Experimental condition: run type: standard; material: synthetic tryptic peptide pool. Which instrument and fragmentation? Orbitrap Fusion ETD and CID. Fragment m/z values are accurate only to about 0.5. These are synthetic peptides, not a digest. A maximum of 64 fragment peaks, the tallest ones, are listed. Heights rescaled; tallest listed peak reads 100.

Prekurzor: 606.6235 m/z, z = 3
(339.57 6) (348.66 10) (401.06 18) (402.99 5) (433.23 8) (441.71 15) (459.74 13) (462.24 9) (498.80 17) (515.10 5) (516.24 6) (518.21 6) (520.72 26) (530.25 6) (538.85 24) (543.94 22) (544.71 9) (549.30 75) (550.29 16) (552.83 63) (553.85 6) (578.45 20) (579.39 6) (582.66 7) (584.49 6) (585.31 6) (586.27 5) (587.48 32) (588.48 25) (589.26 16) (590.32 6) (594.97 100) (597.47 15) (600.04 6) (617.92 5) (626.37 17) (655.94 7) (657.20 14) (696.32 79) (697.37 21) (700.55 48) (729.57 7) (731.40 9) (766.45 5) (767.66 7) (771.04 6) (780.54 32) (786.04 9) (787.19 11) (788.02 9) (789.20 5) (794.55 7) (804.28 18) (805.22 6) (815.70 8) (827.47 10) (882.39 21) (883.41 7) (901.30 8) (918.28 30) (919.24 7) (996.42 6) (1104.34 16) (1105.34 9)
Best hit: EEC(cam)GKAFNWFSTLTK
Est. probability: 99%
Calculated monoisotopic mass: 1816.8454 Da; Cleavages seen: 8 of 14; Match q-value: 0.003
Ion assignments:
m/z 696.32: y6
m/z 549.30: y5
m/z 552.83: b9-H2O^2
m/z 700.55: y12^2
m/z 780.54: y13^2
m/z 918.28: b8-H2O
m/z 520.72: y13^3
m/z 882.39: y7
m/z 697.37: y6 isotope
m/z 804.28: b7-H2O
m/z 401.06: b3-H2O
m/z 626.37: b10-H2O^2
m/z 498.80: y8^2
m/z 550.29: y5 isotope
m/z 441.71: y7^2
m/z 657.20: b6-H2O
m/z 459.74: b8-H2O^2
m/z 348.66: y6^2
m/z 827.47: b14-H2O^2
m/z 462.24: y4
m/z 786.04: b13^2
m/z 919.24: b8-H2O isotope
m/z 883.41: y7 isotope
m/z 805.22: b7-H2O isotope
m/z 996.42: y8